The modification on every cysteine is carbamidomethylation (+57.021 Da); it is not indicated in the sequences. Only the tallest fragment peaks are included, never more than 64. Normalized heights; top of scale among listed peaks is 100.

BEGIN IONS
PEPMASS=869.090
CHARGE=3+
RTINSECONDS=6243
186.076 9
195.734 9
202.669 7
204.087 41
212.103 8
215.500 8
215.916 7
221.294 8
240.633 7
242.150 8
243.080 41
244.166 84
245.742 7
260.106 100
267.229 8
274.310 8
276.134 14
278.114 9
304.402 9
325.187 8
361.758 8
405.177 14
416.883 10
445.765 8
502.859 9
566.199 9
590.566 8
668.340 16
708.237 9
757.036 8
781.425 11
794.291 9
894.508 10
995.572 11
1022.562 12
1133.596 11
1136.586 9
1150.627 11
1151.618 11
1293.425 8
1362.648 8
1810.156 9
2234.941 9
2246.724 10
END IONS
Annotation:
y2 244.166
y5 668.340
y6 781.425
y7 894.508
y8 1022.562
y9 1150.627
b2 260.106
y9-NH3 1133.596
b2-NH3 243.080
int. IQ 242.150
int. QF 276.134
int. YN 278.114
int. FQE 405.177
Assignment: MQFQEYYHNTIQQLLYNFPK (prob. 0.90)
Molecular formula: C122H173N29O33S
Explained intensity: 53%
Backbone bonds with an ion: 7 of 19
Neutral mass: 2604.248 Da
Order not shown by the fragments: M1-Q2, F3-I11, Y16-F18, P19-K20

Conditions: The peptides come from proteins digested with trypsin. The instrument used was Q Exactive.